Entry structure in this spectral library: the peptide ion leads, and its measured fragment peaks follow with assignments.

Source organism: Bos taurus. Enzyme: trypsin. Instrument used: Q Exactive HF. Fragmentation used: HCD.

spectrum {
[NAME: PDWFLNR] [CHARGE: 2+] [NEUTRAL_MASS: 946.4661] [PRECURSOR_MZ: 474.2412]
m/z & Abund & assignment \\
141.103 & 53 &  \\
147.044 & 27 &  \\
147.112 & 33 &  \\
155.082 & 25 &  \\
158.093 & 19 & y1-NH3 \\
159.092 & 75 & immonium W \\
162.092 & 72 &  \\
175.119 & 298 & y1 \\
183.149 & 203 &  \\
185.092 & 101 & a2 \\
189.087 & 31 &  \\
201.124 & 29 &  \\
204.570 & 20 &  \\
207.091 & 34 &  \\
207.113 & 905 &  \\
211.144 & 130 &  \\
213.087 & 144 & b2 \\
215.140 & 29 &  \\
216.331 & 57 &  \\
216.357 & 173 &  \\
217.083 & 35 &  \\
223.155 & 143 &  \\
234.124 & 28 &  \\
235.108 & 209 &  \\
251.150 & 306 &  \\
261.134 & 25 &  \\
266.159 & 24 &  \\
279.145 & 47 &  \\
287.137 & 39 &  \\
289.162 & 29 & y2 \\
304.164 & 51 &  \\
314.194 & 45 &  \\
332.208 & 79 &  \\
348.202 & 327 &  \\
350.219 & 99 &  \\
364.235 & 31 &  \\
392.229 & 171 &  \\
400.220 & 30 &  \\
402.247 & 57 & y3 \\
417.245 & 189 &  \\
433.293 & 70 &  \\
461.286 & 215 &  \\
488.802 & 98 &  \\
491.302 & 26 &  \\
530.332 & 133 &  \\
531.325 & 30 &  \\
532.347 & 35 &  \\
549.317 & 121 & y4 \\
560.357 & 112 &  \\
582.302 & 72 &  \\
593.866 & 40 &  \\
605.355 & 28 &  \\
610.352 & 62 &  \\
627.382 & 999 &  \\
636.277 & 25 &  \\
695.393 & 40 &  \\
726.450 & 343 &  \\
735.390 & 195 & y5 \\
839.536 & 298 &  \\
850.415 & 159 & y6 \\
893.422 & 32 &  \\
976.589 & 90 &  \\
}
Conf.: 99%

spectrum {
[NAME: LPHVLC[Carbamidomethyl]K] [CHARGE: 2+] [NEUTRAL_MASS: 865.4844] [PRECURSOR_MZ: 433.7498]
m/z & Abund & assignment \\
141.066 & 331 &  \\
147.113 & 999 & y1 \\
149.023 & 177 &  \\
153.102 & 120 &  \\
158.092 & 147 &  \\
159.092 & 258 &  \\
166.061 & 264 &  \\
173.128 & 279 &  \\
175.119 & 989 &  \\
175.998 & 102 &  \\
183.150 & 577 & a2 \\
185.165 & 204 &  \\
187.144 & 284 &  \\
196.144 & 135 &  \\
199.182 & 125 &  \\
201.124 & 170 &  \\
209.139 & 434 &  \\
211.145 & 345 & b2 \\
215.049 & 350 &  \\
217.041 & 191 &  \\
217.066 & 934 &  \\
217.092 & 220 &  \\
217.139 & 140 &  \\
217.474 & 213 &  \\
217.493 & 262 &  \\
217.512 & 212 &  \\
217.555 & 129 &  \\
232.075 & 527 &  \\
232.141 & 153 &  \\
235.119 & 802 &  \\
237.135 & 357 &  \\
246.125 & 294 &  \\
260.197 & 290 &  \\
261.122 & 254 &  \\
266.161 & 211 &  \\
267.107 & 154 &  \\
268.166 & 165 &  \\
274.122 & 340 &  \\
290.113 & 135 & y2-NH3 \\
290.146 & 227 &  \\
294.183 & 176 &  \\
304.105 & 288 &  \\
304.138 & 147 &  \\
307.144 & 697 & y2 \\
328.680 & 634 & y5++ \\
330.195 & 127 & b3-H2O \\
332.207 & 281 &  \\
334.190 & 174 & internal PHV \\
348.199 & 256 & b3 \\
350.217 & 152 & internal HVL \\
377.204 & 638 & y6++ \\
415.268 & 337 &  \\
420.228 & 763 & y3 \\
447.269 & 220 & b4 \\
462.229 & 174 &  \\
476.225 & 259 &  \\
478.242 & 144 &  \\
510.246 & 216 & internal HVLC[Carbamidomethyl] \\
519.295 & 918 & y4 \\
520.305 & 534 &  \\
521.317 & 543 &  \\
522.313 & 144 &  \\
528.255 & 132 &  \\
563.256 & 897 &  \\
575.310 & 133 &  \\
634.406 & 154 &  \\
656.355 & 845 & y5 \\
710.321 & 237 &  \\
753.403 & 411 & y6 \\
863.604 & 122 &  \\
}
Conf.: 99%

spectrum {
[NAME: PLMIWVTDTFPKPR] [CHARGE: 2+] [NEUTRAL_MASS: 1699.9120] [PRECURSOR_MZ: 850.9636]
m/z & Abund & assignment \\
143.117 & 92 &  \\
147.112 & 96 &  \\
155.081 & 116 &  \\
159.092 & 214 & immonium W \\
169.097 & 76 &  \\
169.134 & 278 &  \\
173.128 & 92 & internal VT-CO \\
175.119 & 313 & y1 \\
183.149 & 608 & a2 \\
197.128 & 129 &  \\
199.071 & 77 &  \\
200.139 & 67 &  \\
201.123 & 85 & internal VT \\
211.144 & 968 & b2 \\
217.135 & 481 & internal LM-CO \\
228.134 & 166 &  \\
245.129 & 277 & internal LM \\
272.172 & 380 & y2 \\
300.168 & 118 & internal IW \\
304.130 & 351 &  \\
308.195 & 131 &  \\
341.218 & 66 &  \\
342.184 & 999 & b3 \\
354.714 & 71 &  \\
383.196 & 69 &  \\
427.276 & 250 & a4 \\
447.185 & 85 &  \\
455.266 & 322 & b4 \\
497.318 & 272 & y4 \\
588.803 & 117 &  \\
589.303 & 176 &  \\
613.351 & 91 & a5 \\
617.330 & 123 &  \\
628.332 & 72 &  \\
641.347 & 165 & b5 \\
644.392 & 121 & y5 \\
691.464 & 87 &  \\
730.426 & 126 &  \\
745.432 & 250 & y6 \\
746.422 & 114 &  \\
784.434 & 90 &  \\
784.952 & 81 &  \\
797.449 & 80 &  \\
830.393 & 78 &  \\
846.444 & 87 &  \\
860.464 & 107 & y7 \\
893.455 & 96 &  \\
916.449 & 77 &  \\
932.482 & 165 &  \\
933.476 & 278 &  \\
961.509 & 523 & y8 \\
977.462 & 111 &  \\
994.486 & 98 &  \\
1005.543 & 101 &  \\
1013.557 & 86 &  \\
1014.561 & 89 &  \\
1060.573 & 454 & y9 \\
1080.543 & 128 &  \\
1176.584 & 202 &  \\
1177.603 & 413 &  \\
1178.607 & 434 &  \\
1246.659 & 672 & y10 \\
1359.724 & 223 & y11 \\
1490.777 & 152 & y12 \\
}
Conf.: 99%